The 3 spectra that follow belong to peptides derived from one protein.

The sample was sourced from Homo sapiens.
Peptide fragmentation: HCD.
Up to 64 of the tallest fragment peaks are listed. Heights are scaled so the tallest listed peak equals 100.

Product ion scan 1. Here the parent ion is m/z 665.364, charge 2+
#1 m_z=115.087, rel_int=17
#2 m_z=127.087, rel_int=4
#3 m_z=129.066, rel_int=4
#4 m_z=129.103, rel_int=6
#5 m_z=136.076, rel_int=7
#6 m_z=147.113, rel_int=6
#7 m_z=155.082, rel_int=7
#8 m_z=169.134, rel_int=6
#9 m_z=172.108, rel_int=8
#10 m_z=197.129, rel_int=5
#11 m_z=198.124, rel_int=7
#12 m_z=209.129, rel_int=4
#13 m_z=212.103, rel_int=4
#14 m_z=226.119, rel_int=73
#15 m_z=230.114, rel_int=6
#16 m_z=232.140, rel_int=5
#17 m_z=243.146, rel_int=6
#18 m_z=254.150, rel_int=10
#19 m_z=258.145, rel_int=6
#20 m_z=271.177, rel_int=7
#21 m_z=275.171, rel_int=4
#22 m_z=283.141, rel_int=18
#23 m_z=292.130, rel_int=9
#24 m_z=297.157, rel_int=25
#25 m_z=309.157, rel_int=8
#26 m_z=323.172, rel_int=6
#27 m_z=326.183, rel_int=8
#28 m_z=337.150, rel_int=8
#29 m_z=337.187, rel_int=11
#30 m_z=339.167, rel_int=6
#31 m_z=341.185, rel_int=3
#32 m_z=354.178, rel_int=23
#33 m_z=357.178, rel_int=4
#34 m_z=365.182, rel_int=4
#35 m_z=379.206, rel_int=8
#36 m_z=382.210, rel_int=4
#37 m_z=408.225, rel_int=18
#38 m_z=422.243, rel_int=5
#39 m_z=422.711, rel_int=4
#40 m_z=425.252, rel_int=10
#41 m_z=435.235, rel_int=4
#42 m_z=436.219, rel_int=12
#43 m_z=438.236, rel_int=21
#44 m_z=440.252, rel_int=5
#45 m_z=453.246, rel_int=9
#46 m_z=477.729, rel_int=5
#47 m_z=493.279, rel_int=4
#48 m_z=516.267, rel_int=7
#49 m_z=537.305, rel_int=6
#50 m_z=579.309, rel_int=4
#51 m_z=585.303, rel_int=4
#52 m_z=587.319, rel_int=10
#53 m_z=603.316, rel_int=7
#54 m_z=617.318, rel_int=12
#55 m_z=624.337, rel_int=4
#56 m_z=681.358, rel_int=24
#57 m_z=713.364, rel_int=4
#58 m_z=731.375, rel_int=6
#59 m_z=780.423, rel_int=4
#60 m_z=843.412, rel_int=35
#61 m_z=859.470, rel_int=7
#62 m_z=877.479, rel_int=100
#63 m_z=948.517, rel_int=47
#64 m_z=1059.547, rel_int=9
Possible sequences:
* VGPQAPVGSVYQK, very strong, 99%
Peak identities: 147.113 y1+ | 275.171 y2+ | 438.236 y3+ | 537.305 y4+ | 624.337 y5+ | 681.358 y6+ | 341.185 y6++ | 780.423 y7+ | 877.479 y8+ | 948.517 y9+ | 587.319 y11++ | 254.150 b3+ | 382.210 b4+ | 453.246 b5+ | 258.145 y2-NH3+ | 859.470 y8-H2O+ | 1059.547 y10-NH3+ | 365.182 b4-NH3+ | 435.235 b5-H2O+ | 436.219 b5-NH3+ | 129.103 a2+ | 425.252 a5+ | 127.087 internal GP-CO | 155.082 internal GP | 169.134 internal PV-CO | 197.129 internal PV | 198.124 internal PQ-CO | 226.119 internal PQ | 283.141 internal GPQ | 292.130 internal YQ | 297.157 internal PQA | 354.178 internal GPQA | 440.252 internal PVGSV | 493.279 internal PQAPV | 603.316 internal PVGSVY | 136.076 imm(Y)

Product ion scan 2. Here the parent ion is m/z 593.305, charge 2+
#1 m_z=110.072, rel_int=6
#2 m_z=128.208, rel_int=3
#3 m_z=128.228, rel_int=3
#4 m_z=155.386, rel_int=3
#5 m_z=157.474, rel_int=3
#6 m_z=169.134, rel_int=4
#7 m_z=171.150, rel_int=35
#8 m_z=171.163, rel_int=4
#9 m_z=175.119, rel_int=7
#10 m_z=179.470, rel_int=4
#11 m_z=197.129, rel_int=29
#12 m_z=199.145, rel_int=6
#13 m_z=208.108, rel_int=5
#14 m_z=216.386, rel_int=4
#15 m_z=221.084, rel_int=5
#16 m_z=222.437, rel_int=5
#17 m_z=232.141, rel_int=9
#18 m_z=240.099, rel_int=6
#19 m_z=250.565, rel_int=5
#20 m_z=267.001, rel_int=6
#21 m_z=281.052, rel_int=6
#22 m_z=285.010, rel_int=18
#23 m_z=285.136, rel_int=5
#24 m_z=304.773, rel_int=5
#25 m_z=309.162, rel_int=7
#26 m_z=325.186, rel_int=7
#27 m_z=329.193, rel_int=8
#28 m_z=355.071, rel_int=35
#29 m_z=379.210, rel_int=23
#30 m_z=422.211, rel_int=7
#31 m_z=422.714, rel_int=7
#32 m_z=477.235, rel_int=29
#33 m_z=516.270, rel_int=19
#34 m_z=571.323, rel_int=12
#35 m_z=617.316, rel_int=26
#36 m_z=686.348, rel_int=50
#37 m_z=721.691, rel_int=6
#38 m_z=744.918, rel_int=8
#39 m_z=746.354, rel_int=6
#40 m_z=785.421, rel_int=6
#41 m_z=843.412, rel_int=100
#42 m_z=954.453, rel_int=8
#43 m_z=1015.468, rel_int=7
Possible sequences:
* LTQPETHFGR, very strong, 99%
Peak identities: 175.119 y1+ | 232.141 y2+ | 379.210 y3+ | 516.270 y4+ | 617.316 y5+ | 309.162 y5++ | 746.354 y6+ | 843.412 y7+ | 422.211 y7++ | 477.235 y8-H2O++ | 197.129 b2-H2O+ | 325.186 b3-H2O+ | 285.136 internal HF | 110.072 imm(H) | 422.714 y7++ iso1

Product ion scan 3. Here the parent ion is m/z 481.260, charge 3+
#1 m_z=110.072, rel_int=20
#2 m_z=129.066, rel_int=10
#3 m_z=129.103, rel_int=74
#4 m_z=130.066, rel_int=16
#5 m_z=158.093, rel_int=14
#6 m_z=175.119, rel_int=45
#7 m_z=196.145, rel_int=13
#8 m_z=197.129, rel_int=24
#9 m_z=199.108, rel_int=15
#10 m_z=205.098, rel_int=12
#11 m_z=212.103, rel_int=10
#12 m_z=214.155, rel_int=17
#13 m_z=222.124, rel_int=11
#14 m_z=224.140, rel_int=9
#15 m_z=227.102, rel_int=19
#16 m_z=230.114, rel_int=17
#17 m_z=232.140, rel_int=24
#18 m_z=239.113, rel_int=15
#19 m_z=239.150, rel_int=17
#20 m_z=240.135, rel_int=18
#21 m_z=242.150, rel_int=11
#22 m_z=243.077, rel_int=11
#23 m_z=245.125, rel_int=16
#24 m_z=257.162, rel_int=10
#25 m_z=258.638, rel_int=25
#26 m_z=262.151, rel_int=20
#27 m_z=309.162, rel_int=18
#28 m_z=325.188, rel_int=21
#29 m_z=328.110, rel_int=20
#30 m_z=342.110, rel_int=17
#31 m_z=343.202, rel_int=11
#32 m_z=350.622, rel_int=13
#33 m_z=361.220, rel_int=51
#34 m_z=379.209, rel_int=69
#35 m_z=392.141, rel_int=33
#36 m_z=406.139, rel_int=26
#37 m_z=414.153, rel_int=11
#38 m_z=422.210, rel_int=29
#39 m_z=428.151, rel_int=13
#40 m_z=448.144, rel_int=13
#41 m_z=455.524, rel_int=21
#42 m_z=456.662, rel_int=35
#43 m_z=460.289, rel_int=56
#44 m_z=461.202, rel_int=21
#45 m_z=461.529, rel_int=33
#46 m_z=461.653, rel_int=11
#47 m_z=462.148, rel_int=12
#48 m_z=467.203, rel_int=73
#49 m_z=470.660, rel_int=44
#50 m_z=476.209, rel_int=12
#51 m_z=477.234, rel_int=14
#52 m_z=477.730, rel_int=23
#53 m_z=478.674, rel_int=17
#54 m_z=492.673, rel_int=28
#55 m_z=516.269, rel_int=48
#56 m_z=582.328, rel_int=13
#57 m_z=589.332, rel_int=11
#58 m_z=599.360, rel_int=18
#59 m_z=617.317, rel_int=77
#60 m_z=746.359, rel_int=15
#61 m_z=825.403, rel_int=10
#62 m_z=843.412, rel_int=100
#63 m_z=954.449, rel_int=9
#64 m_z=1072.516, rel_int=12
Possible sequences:
* KQLTQPETHFGR, strong, 90%
Peak identities: 175.119 y1+ | 232.140 y2+ | 379.209 y3+ | 516.269 y4+ | 258.638 y4++ | 617.317 y5+ | 309.162 y5++ | 746.359 y6+ | 843.412 y7+ | 422.210 y7++ | 1072.516 y9+ | 257.162 b2+ | 158.093 y1-NH3+ | 825.403 y7-H2O+ | 954.449 y8-NH3+ | 477.234 y8-H2O++ | 477.730 y8-NH3++ | 239.150 b2-H2O+ | 240.135 b2-NH3+ | 582.328 b5-NH3+ | 199.108 internal PE-CO | 205.098 internal FG | 212.103 internal TQ-H2O | 214.155 internal QL-CO | 227.102 internal PE | 230.114 internal TQ | 239.113 internal TH | 242.150 internal QL | 110.072 imm(H)

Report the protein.
Drebrin-like protein (DBNL, Q9UJU6).

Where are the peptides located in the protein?
VGPQAPVGSVYQK (152-164), KQLTQPETHFGR (288-299), LTQPETHFGR (290-299).

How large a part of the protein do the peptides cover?
6% of the protein: 25 of 430 residues.